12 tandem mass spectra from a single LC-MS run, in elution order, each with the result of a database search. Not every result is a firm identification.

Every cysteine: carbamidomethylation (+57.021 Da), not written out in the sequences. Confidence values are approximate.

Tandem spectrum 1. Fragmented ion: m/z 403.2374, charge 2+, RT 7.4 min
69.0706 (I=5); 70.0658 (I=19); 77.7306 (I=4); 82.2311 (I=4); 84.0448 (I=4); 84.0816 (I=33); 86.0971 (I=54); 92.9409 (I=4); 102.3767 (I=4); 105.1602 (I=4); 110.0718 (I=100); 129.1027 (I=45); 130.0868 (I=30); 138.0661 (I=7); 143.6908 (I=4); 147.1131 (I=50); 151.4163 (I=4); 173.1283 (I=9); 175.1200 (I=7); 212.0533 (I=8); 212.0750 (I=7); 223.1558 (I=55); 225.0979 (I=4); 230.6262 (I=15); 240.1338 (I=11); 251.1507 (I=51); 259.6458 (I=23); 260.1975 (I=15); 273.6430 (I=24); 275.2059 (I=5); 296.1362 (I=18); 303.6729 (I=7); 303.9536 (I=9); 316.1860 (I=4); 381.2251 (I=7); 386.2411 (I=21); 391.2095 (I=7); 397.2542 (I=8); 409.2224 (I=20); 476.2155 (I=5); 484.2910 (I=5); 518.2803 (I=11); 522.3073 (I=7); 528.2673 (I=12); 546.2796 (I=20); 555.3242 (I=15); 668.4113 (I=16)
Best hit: HLASHIK
Reliability: 99%
PTMs: none
Elemental formula: C36H60N12O9
Bond coverage: 6 of 6
From protein: Nebulin (Neb, A0A571BF58)
Identified fragments: 84.0816 immonium K-NH3, 86.0971 immonium L/I, 110.0718 immonium H, 129.1027 y1-H2O, 130.0868 y1-NH3, 147.1131 y1, 223.1558 a2, 225.0979 internal SH, 251.1507 b2, 260.1975 y2, 273.6430 b5++, 296.1362 internal ASH, 381.2251 a4, 391.2095 b4-H2O, 397.2542 y3, 409.2224 b4, 484.2910 y4, 528.2673 b5-H2O, 546.2796 b5, 555.3242 y5, 668.4113 y6

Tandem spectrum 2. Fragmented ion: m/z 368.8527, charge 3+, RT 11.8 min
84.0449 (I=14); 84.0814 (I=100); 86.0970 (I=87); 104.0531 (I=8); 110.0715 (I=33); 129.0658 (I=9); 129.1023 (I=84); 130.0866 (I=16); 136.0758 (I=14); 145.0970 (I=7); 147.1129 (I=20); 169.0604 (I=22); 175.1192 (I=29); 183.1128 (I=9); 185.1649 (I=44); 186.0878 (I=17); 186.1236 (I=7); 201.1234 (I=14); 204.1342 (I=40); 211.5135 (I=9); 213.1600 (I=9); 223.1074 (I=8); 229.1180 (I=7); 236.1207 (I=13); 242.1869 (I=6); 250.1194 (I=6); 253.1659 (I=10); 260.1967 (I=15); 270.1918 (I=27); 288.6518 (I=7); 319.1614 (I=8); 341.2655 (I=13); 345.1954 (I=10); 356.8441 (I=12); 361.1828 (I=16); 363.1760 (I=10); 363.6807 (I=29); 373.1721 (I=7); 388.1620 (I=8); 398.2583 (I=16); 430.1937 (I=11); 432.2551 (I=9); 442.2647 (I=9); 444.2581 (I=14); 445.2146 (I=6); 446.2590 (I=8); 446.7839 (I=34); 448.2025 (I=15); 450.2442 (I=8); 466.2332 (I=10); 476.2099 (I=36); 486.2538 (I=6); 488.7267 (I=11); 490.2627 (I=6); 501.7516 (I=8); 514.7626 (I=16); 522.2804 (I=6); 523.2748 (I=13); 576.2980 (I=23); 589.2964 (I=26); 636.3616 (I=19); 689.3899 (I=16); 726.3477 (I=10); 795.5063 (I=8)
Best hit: KSYHIDADR
Reliability: 99%
PTMs: none
Elemental formula: C47H73N15O16
Bond coverage: 7 of 8
From protein: AMP deaminase 1 (Ampd1, Q3V1D3)
Identified fragments: 84.0814 immonium K-NH3, 86.0970 immonium L/I, 110.0715 immonium H, 136.0758 immonium Y, 175.1192 y1, 250.1194 b4-NH3++, 361.1828 y3, 363.1760 p-NH3+++, 363.6807 y6++, 388.1620 internal SYH, 445.2146 y7++, 476.2099 y4, 488.7267 y8++, 589.2964 y5, 726.3477 y6

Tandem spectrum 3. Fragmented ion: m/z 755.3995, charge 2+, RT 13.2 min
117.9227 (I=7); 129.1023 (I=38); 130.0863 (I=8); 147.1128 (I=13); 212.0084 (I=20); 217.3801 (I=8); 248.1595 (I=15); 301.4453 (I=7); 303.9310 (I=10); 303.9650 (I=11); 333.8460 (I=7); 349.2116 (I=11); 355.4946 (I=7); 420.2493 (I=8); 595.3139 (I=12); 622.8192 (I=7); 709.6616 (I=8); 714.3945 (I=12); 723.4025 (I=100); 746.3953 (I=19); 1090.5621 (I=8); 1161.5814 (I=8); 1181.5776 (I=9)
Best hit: LKETDRM[Oxidation]SIATTK
Reliability: 90%
PTMs: oxidation on M7
Elemental formula: C62H112N18O23S
Bond coverage: 4 of 12
From protein: Titin (Ttn, A2ASS6)
Identified fragments: 129.1023 y1-H2O, 130.0863 y1-NH3, 147.1128 y1, 248.1595 y2, 349.2116 y3, 420.2493 y4, 622.8192 b11-H2O++, 723.4025 p-CH4SO++, 746.3953 p-H2O++, 1090.5621 b9, 1161.5814 b10

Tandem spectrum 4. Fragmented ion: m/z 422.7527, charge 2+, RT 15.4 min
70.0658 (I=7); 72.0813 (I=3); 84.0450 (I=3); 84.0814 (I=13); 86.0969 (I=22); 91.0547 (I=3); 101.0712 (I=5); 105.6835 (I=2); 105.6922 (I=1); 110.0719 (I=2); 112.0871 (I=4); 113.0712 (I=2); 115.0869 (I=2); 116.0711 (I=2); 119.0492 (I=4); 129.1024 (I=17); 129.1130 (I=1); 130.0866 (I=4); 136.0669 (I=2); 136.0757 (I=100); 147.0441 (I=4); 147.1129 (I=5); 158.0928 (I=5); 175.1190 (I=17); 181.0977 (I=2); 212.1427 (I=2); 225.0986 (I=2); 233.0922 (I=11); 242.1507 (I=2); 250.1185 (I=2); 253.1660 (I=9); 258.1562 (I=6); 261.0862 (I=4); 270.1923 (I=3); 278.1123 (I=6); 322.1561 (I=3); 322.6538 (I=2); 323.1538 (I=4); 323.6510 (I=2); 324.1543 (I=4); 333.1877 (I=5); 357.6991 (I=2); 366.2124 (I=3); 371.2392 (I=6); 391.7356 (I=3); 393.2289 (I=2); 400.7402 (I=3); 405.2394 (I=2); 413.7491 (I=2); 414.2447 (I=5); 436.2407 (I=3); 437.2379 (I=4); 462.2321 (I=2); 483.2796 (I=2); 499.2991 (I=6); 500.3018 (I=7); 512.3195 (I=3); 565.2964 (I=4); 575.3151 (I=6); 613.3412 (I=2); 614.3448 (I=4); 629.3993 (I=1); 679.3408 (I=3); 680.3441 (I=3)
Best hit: IRIEGTR
Reliability: 99%
PTMs: none
Elemental formula: C35H65N13O11
Bond coverage: 5 of 6
From protein: Titin (Ttn, A2ASS6)
Identified fragments: 84.0450 immonium E-H2O, 86.0969 immonium L/I, 112.0871 immonium R-NH3, 129.1130 immonium R, 158.0928 y1-NH3, 175.1190 y1, 253.1660 b2-NH3, 258.1562 y2-H2O, 270.1923 b2, 333.1877 y3, 357.6991 y6-NH3++, 366.2124 y6++, 413.7491 p-H2O++, 414.2447 p-NH3++, 462.2321 y4, 512.3195 b4, 575.3151 y5

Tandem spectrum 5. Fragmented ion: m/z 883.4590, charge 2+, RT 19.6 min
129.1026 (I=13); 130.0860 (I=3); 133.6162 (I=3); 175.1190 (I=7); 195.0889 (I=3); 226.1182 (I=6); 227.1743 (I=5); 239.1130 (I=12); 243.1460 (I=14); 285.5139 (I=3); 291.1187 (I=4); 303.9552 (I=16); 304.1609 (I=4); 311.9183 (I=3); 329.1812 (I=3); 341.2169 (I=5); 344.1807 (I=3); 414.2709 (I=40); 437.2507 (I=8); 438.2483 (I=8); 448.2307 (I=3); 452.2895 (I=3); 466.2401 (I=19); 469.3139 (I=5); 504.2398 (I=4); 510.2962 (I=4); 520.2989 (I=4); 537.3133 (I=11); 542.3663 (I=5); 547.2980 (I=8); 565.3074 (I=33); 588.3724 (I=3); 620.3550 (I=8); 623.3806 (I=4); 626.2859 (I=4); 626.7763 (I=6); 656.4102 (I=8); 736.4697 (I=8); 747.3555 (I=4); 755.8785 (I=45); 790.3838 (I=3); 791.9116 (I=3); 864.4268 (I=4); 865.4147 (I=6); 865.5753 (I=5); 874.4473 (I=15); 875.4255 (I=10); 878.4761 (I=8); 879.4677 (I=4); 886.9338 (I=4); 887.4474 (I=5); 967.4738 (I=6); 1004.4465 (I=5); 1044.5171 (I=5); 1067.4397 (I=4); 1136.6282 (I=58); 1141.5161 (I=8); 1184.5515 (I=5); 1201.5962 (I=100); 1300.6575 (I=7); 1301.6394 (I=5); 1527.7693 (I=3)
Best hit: HTNLVPHGTEKDVYR
Reliability: 90%
PTMs: none
Elemental formula: C77H120N24O24
Bond coverage: 6 of 14
From protein: Murinoglobulin-1 (Mug1, P28665)
Identified fragments: 175.1190 y1, 195.0889 internal HG, 239.1130 b2, 329.1812 internal TNL, 437.2507 y3, 448.2307 b4-H2O, 466.2401 b4, 537.3133 a5, 547.2980 b5-H2O, 565.3074 b5, 755.8785 y13-NH3++, 874.4473 p-H2O++, 967.4738 y8, 1184.5515 y10-NH3, 1201.5962 y10, 1300.6575 y11, 1527.7693 y13

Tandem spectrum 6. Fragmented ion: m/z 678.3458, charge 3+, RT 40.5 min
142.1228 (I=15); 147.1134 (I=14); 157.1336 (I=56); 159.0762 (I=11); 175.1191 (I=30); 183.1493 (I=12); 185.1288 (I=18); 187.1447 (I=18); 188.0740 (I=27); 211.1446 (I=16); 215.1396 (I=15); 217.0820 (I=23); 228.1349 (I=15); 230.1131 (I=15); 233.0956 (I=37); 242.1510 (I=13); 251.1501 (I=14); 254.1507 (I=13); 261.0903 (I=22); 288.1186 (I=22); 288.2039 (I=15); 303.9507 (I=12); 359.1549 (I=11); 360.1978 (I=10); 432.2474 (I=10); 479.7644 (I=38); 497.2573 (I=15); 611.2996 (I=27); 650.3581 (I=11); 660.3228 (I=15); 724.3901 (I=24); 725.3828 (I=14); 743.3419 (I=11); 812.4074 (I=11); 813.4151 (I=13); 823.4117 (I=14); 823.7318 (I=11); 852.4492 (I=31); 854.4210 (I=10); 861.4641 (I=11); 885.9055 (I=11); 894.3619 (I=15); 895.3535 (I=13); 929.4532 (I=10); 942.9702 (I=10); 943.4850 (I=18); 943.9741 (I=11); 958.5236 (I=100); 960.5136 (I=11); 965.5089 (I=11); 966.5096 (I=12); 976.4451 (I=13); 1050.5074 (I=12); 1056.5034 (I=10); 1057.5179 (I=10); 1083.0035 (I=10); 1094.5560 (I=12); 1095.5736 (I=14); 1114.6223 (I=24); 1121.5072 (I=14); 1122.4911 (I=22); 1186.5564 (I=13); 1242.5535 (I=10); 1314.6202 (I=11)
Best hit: VSGENEFGVGVPAETKEGVK
Reliability: 90%
PTMs: none
Elemental formula: C88H141N23O32
Bond coverage: 6 of 19
From protein: Titin (Ttn, A2ASS6)
Identified fragments: 147.1134 y1, 254.1507 internal GVP, 432.2474 y4, 479.7644 y9++, 861.4641 y8, 885.9055 b18-NH3++, 943.9741 b19++, 958.5236 y9, 976.4451 b10, 1114.6223 y11

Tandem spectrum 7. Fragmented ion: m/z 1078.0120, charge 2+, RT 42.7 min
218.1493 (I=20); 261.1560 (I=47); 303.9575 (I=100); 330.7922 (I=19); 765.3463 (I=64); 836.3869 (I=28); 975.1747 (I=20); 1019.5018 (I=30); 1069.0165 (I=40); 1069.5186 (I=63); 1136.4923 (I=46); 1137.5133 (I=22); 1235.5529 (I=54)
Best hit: VSKEEM[Oxidation]TVVWNAPEYDGGK
Reliability: 90%
PTMs: oxidation on M6
Elemental formula: C94H143N23O33S
Bond coverage: 5 of 18
From protein: Titin (Ttn, A2ASS6)
Identified fragments: 261.1560 y3, 765.3463 y7, 836.3869 y8, 1019.5018 b9, 1069.0165 p-H2O++, 1069.5186 p-H2O++ iso1, 1136.4923 y10, 1235.5529 y11

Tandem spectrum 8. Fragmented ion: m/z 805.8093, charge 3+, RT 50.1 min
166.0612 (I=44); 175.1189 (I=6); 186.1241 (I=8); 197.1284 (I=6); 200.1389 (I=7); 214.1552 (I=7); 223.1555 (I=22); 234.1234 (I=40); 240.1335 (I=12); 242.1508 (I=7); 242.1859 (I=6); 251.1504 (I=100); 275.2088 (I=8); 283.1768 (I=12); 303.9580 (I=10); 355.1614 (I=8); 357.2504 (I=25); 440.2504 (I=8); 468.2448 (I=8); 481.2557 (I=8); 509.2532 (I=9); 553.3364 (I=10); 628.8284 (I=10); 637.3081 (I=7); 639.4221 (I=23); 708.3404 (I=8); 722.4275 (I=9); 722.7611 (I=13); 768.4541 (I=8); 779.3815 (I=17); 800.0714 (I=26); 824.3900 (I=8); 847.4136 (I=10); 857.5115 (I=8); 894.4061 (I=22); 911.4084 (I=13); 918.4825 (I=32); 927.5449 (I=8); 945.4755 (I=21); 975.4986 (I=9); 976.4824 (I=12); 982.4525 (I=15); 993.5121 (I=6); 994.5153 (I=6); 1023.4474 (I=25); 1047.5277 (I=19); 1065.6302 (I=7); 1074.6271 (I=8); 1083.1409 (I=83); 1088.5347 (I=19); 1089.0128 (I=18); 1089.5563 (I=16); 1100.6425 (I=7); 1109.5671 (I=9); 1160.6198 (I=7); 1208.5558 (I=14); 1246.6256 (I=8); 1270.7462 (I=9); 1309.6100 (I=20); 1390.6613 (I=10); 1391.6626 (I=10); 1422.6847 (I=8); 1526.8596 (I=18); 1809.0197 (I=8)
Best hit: IHPVDKLTIQGLKDFAPGKPLK
Reliability: 90%
PTMs: none
Elemental formula: C113H187N29O29
Bond coverage: 7 of 21
From protein: Aconitate hydratase, mitochondrial (Aco2, Q99KI0)
Identified fragments: 223.1555 a2, 242.1859 y2-H2O, 251.1504 b2, 283.1768 internal PGK, 357.2504 y3, 440.2504 internal PVDK, 553.3364 internal PVDKL, 639.4221 y6, 722.4275 b13++, 857.5115 y8, 1074.6271 y20-NH3++, 1083.1409 y20++, 1100.6425 y10, 1270.7462 y12
Further peaks fit a co-eluting peptide: QLFHPEQLITGKEDAANNYAR [z=3] - 175.1189 y1, 242.1508 b2, 637.3081 y5, 708.3404 y6, 779.3815 y7, 894.4061 y8, 993.5121 b8, 1023.4474 y9, 1208.5558 y11, 1309.6100 y12

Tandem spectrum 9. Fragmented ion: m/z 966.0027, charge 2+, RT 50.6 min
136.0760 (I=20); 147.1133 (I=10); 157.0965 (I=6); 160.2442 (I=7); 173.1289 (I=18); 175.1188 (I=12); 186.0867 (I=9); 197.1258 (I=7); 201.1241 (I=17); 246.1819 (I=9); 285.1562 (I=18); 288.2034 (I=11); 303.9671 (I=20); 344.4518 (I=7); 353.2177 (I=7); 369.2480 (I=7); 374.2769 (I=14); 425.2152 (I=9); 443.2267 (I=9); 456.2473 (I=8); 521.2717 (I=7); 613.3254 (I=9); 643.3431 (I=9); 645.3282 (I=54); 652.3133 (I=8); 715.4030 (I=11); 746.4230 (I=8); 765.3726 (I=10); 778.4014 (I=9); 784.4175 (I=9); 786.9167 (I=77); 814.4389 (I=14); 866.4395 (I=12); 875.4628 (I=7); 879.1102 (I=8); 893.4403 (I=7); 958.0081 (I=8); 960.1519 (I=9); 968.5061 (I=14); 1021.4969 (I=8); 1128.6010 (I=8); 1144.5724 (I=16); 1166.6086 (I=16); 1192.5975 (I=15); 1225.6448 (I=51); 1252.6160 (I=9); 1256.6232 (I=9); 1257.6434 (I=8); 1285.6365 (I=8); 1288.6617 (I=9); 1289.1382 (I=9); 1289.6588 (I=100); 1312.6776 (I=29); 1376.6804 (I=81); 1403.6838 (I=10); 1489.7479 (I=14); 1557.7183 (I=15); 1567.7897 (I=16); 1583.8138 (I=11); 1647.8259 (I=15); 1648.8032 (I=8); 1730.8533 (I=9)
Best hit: SLYSSNIYKEAWDKVK
Reliability: 99%
PTMs: none
Elemental formula: C89H135N21O27
Bond coverage: 9 of 15
From protein: Nebulin (Neb, A0A571BF58)
Identified fragments: 136.0760 immonium Y, 147.1133 y1, 173.1289 a2, 201.1241 b2, 246.1819 y2, 374.2769 y3, 746.4230 y6, 765.3726 b7, 784.4175 y13++, 875.4628 y7, 1166.6086 y9, 1256.6232 b11, 1557.7183 b13, 1567.7897 y13, 1730.8533 y14

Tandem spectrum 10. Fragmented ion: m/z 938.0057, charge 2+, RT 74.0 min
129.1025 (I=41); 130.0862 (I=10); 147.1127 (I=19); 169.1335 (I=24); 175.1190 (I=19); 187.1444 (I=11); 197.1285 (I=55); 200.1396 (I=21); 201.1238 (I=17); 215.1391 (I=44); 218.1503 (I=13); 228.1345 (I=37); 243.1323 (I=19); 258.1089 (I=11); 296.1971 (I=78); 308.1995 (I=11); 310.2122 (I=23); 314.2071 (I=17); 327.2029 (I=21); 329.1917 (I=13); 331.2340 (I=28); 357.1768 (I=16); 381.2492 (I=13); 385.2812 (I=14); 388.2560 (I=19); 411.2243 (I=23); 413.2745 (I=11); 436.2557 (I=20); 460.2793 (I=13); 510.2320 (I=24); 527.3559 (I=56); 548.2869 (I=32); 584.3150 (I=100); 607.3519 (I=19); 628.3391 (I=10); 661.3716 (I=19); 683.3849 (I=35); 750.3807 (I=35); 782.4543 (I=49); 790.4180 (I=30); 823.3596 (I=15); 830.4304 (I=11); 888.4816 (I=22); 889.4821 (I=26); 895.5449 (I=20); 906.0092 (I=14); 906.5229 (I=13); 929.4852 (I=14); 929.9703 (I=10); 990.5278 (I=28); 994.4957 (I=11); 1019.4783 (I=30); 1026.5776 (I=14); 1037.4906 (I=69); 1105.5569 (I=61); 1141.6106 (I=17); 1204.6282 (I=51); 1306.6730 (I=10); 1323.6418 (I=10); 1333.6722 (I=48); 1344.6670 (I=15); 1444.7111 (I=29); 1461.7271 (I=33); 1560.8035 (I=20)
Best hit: NLVNKEVM[Oxidation]QMLVELAK
Reliability: 65%
Alternatives: NLVNKEVMQM[Oxidation]LVELAK - 25%
Identified fragments, taking the likeliest candidate: 129.1025 y1-H2O, 130.0862 y1-NH3, 147.1127 y1, 200.1396 a2, 201.1238 y2-NH3, 218.1503 y2, 228.1345 b2, 314.2071 y3-NH3, 327.2029 b3, 331.2340 y3, 460.2793 y4, 906.0092 p-CH4SO++, 1306.6730 y11
Further peaks fit a co-eluting peptide: ITVVQEVDTVEICGALK [z=2] - 215.1391 b2, 388.2560 y4, 413.2745 b4, 548.2869 y5, 661.3716 y6, 790.4180 y7, 889.4821 y8, 990.5278 y9, 1105.5569 y10, 1204.6282 y11, 1333.6722 y12, 1461.7271 y13, 1560.8035 y14

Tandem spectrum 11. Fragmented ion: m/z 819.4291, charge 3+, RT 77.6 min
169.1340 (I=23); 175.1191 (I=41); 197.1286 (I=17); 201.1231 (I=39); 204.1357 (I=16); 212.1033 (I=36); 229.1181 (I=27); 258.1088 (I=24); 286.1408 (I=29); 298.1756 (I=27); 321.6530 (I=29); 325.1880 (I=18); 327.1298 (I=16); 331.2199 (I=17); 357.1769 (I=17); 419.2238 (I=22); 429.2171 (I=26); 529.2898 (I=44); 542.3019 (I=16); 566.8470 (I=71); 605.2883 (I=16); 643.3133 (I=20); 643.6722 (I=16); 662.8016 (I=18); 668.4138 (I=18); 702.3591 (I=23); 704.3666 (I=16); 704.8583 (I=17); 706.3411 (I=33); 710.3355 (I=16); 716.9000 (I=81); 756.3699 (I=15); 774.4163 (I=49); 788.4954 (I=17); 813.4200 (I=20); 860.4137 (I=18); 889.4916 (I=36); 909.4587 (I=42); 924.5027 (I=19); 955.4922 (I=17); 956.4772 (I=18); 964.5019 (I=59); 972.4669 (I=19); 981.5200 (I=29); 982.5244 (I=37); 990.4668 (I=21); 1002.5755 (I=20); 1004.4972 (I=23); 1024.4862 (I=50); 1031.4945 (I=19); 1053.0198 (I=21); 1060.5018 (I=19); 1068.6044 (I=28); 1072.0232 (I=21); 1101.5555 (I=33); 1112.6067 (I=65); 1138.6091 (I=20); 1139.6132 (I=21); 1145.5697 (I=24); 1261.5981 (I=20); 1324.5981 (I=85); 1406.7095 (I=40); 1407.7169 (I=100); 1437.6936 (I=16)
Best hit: VSWRPPADDGGADILGYILERR
Reliability: 90%
PTMs: none
Elemental formula: C109H170N32O33
Bond coverage: 8 of 21
From protein: Titin (Ttn, A2ASS6)
Identified fragments: 175.1191 y1, 331.2199 y2, 357.1769 internal GADI, 529.2898 b4, 566.8470 y9++, 605.2883 b12++, 662.8016 b13++, 668.4138 y5-H2O, 710.3355 b14-H2O++, 716.9000 y13++, 774.4163 y14++, 813.4200 p-H2O+++, 889.4916 y7-NH3, 909.4587 b8, 955.4922 y18-H2O++, 964.5019 y18++, 1002.5755 y8-NH3, 1024.4862 b9, 1324.5981 b13, 1437.6936 b14

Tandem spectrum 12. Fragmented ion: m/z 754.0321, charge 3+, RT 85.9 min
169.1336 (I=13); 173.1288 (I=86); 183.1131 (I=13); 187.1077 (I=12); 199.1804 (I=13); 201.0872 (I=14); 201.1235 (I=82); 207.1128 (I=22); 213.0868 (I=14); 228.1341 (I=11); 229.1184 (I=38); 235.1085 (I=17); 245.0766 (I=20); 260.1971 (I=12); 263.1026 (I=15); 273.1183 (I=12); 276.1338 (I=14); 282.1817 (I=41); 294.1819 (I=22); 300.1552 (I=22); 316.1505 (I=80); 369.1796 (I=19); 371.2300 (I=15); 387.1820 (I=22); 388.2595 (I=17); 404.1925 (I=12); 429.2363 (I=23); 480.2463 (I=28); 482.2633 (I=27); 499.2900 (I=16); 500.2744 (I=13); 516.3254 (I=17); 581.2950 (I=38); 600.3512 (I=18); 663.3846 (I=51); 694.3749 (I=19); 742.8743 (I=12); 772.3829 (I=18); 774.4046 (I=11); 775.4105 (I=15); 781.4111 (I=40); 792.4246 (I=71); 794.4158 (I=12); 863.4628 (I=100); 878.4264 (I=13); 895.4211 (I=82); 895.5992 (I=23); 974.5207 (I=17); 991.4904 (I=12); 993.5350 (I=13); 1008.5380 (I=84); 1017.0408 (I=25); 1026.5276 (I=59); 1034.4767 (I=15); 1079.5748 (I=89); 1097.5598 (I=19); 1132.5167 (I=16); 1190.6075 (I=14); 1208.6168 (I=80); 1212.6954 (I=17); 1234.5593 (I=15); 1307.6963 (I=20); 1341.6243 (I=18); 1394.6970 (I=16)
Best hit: SLDLSGQAFDEAYAEFQQLK
Reliability: 99%
PTMs: none
Elemental formula: C101H150N24O35
Bond coverage: 13 of 19
From protein: Myomesin 2 (Myom2, Q14BI5)
Identified fragments: 173.1288 a2, 183.1131 b2-H2O, 201.0872 internal EA, 201.1235 b2, 207.1128 internal AY-CO, 229.1184 internal LD, 235.1085 internal AY, 245.0766 internal DE, 260.1971 y2, 263.1026 internal FD, 273.1183 internal SGQ, 276.1338 internal FQ, 316.1505 b3, 371.2300 y3-NH3, 388.2595 y3, 404.1925 internal FQQ, 429.2363 b4, 499.2900 y4-NH3, 663.3846 y5, 772.3829 b8, 792.4246 y6, 863.4628 y7, 1026.5276 y8, 1034.4767 b10, 1097.5598 y9, 1234.5593 b12, 1341.6243 y11
Further peaks fit a co-eluting peptide: LSVEALNSLTGEFK [z=2] - 294.1819 y2, 480.2463 y4, 500.2744 b5, 581.2950 y5, 694.3749 y6, 781.4111 y7, 1008.5380 y9, 1079.5748 y10, 1208.6168 y11

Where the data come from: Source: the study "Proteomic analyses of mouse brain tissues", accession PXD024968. The specimen is from Mus musculus. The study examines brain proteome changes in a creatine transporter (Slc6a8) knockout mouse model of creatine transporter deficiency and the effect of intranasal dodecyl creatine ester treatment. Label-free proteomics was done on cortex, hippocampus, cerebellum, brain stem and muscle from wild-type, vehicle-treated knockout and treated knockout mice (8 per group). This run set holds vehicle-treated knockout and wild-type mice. Digestion enzyme: trypsin. The peptide ions were fragmented by HCD; the mass spectrometer was Q Exactive HF.